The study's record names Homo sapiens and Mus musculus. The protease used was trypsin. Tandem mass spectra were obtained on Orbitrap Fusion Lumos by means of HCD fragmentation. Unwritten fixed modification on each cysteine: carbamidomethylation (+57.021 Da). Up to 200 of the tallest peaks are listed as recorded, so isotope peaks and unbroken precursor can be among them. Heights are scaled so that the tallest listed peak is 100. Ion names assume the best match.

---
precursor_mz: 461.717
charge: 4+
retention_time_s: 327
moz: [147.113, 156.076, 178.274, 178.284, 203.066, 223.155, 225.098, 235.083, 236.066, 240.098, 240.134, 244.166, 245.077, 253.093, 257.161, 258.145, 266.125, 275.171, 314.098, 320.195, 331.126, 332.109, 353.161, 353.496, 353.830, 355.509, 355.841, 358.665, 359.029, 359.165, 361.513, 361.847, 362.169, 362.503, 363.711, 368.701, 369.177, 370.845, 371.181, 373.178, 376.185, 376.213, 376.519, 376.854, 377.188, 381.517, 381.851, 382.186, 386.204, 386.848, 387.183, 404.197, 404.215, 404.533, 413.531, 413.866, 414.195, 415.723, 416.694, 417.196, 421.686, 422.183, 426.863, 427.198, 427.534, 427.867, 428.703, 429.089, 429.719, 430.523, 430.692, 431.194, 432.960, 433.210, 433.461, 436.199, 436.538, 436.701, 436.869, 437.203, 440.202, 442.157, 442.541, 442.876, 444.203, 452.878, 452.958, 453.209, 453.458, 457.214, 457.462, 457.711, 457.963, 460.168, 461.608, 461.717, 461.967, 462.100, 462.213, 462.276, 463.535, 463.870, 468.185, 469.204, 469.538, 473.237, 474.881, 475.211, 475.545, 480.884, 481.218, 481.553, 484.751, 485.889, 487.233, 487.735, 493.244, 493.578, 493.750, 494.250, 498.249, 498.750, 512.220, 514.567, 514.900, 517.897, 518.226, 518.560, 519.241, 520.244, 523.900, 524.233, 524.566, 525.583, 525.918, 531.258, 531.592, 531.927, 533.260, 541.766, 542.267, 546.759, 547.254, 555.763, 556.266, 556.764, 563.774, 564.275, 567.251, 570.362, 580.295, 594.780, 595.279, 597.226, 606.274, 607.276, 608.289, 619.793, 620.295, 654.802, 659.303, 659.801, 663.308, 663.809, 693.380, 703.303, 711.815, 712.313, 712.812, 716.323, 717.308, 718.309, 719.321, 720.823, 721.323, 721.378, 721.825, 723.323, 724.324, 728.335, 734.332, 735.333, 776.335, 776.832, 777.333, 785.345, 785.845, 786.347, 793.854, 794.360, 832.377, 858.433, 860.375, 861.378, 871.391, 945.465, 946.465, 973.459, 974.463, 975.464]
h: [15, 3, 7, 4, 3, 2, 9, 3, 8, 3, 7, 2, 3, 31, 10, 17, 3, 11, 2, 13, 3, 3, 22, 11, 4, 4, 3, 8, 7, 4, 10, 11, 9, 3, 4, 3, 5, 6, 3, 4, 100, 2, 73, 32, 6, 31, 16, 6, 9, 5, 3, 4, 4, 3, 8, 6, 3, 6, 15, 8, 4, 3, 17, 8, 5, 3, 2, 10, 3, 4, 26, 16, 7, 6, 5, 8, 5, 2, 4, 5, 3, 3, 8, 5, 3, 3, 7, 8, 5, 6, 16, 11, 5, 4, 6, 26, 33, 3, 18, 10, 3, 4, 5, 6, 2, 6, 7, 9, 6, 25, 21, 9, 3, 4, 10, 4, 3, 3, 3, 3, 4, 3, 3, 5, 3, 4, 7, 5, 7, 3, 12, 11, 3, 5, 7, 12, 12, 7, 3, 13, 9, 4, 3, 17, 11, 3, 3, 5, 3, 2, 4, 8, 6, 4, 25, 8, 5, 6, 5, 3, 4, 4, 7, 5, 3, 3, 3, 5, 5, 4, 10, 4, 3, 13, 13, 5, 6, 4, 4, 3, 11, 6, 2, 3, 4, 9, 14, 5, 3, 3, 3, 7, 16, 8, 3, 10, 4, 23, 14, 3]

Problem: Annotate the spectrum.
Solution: 147.113 = y1, 275.171 = y2, 404.215 = y3, 519.241 = y4, 606.274 = y5, 734.332 = y6, 871.391 = y7, 436.199 = y7^2, 493.244 = y12^3, 531.258 = y13^3, 432.960 = y14^4, 253.093 = b2, 723.323 = b6, 860.375 = b7, 430.692 = b7^2, 973.459 = b8, 487.233 = b8^2, 555.763 = b9^2, 370.845 = b9^3, 619.793 = b10^2, 413.531 = b10^3, 663.308 = b11^2, 442.541 = b11^3, 720.823 = b12^2, 480.884 = b12^3, 785.345 = b13^2, 523.900 = b13^3, 257.161 = y2-18, 258.145 = y2-17, 386.204 = y3-18, 716.323 = y6-18, 717.308 = y6-17, 358.665 = y6-18^2, 235.083 = b2-18, 421.686 = b7-18^2, 546.759 = b9-18^2, 547.254 = b9-17^2, 711.815 = b12-18^2, 712.313 = b12-17^2, 776.335 = b13-18^2, 776.832 = b13-17^2, 225.098 = a2, 832.377 = a7, 945.465 = a8, 457.214 = precursor-18^4, 457.462 = precursor-17^4, 461.717 = precursor^4, 203.066 = internal SD, 245.077 = internal DE, 266.125 = internal HQ, 314.098 = internal SDE-18, 331.126 = internal QSD, 332.109 = internal SDE, 460.168 = internal QSDE, 468.185 = internal HQSD, 494.250 = internal AREH, 359.165 = y6-18^2+i, 371.181 = b9^3+i, 413.866 = b10^3+i, 431.194 = b7^2+i, 433.210 = y14^4+i, 433.461 = y14^4+2i, 436.701 = y7^2+i, 442.876 = b11^3+i, 457.711 = precursor-17^4+i, 457.963 = precursor-17^4+2i, 461.967 = precursor^4+i, 481.218 = b12^3+i, 481.553 = b12^3+2i, 487.735 = b8^2+i, 493.578 = y12^3+i, 520.244 = y4+i, 524.233 = b13^3+i, 524.566 = b13^3+2i, 531.592 = y13^3+i, 531.927 = y13^3+2i, 556.266 = b9^2+i, 556.764 = b9^2+2i, 607.276 = y5+i, 620.295 = b10^2+i, 663.809 = b11^2+i, 712.812 = b12-17^2+i, 718.309 = y6-17+i, 721.323 = b12^2+i, 721.825 = b12^2+2i, 735.333 = y6+i, 777.333 = b13-17^2+i, 785.845 = b13^2+i, 786.347 = b13^2+2i, 861.378 = b7+i, 946.465 = a8+i, 974.463 = b8+i, 975.464 = b8+2i

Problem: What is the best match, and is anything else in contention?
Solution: DHNAREHIHQSDEQK
Certainty: 0.99